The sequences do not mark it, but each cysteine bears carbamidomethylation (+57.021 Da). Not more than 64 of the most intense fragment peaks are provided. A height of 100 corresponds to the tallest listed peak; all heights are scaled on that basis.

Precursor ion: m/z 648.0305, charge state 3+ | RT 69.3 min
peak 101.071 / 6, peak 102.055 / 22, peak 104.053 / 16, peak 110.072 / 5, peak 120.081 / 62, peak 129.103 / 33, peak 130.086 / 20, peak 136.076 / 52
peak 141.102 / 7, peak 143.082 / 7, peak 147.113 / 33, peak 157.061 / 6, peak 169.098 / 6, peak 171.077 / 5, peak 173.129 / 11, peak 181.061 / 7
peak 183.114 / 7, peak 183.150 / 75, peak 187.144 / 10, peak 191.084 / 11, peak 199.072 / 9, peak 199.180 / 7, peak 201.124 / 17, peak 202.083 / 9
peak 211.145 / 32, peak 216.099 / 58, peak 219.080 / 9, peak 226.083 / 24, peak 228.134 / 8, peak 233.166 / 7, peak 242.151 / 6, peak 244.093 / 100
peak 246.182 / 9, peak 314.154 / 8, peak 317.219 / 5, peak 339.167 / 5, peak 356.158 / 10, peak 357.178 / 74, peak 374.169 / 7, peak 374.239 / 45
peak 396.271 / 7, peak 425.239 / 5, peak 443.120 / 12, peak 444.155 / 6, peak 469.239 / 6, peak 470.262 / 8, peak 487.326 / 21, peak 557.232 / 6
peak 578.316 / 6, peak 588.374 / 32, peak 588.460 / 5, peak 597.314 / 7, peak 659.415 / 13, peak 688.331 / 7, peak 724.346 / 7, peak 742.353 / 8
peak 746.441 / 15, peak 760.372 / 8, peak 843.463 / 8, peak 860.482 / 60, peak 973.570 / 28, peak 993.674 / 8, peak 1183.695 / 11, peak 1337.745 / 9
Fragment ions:
m/z 147.113: y1 +K
m/z 246.182: y2 +V
m/z 317.219: y3 +A
m/z 374.239: y4 +G
m/z 487.326: y5 +I
m/z 588.374: y6 +T
m/z 659.415: y7 +A
m/z 746.441: y8 +S
m/z 860.482: y9 +N
m/z 973.570: y10 +I
m/z 1183.695: y12 +PI
m/z 244.093: b2 +NE
m/z 357.178: b3 +I
m/z 470.262: b4 +L
m/z 688.331: b6 +SM
m/z 129.103: y1-H2O
m/z 130.086: y1-NH3
m/z 843.463: y9-NH3
m/z 226.083: b2-H2O
m/z 339.167: b3-H2O
m/z 742.353: b7-NH3
m/z 216.099: a2
m/z 141.102: internal AP-CO
m/z 169.098: internal AP
m/z 173.129: internal LS-CO
m/z 183.114: internal LS-H2O
m/z 183.150: internal PI-CO
m/z 191.084: internal SM-CO
m/z 201.124: internal LS
m/z 202.083: internal NS
m/z 211.145: internal PI
m/z 219.080: internal SM
m/z 228.134: internal IN
m/z 242.151: internal IGA
m/z 374.169: internal NSAT
m/z 102.055: immonium E
m/z 104.053: immonium M
Rank 1: NEILSMAPIINSATIGAVK [very high]
Molecular formula: C85H148N22O27S | Calculated monoisotopic mass: 1941.0605 Da | Bond coverage: 15 of 18 | Source protein: Phenylalanine--tRNA ligase beta subunit (pheT, A0A0B7GSH2) | Location: 241-259 | Observed mass: 1941.070 Da | Order not shown by the fragments: N1-E2, S5-M6, P8-I9

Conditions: Experimental condition: material: cell pellet. Enzymatic digestion was performed using trypsin. Run on Q Exactive.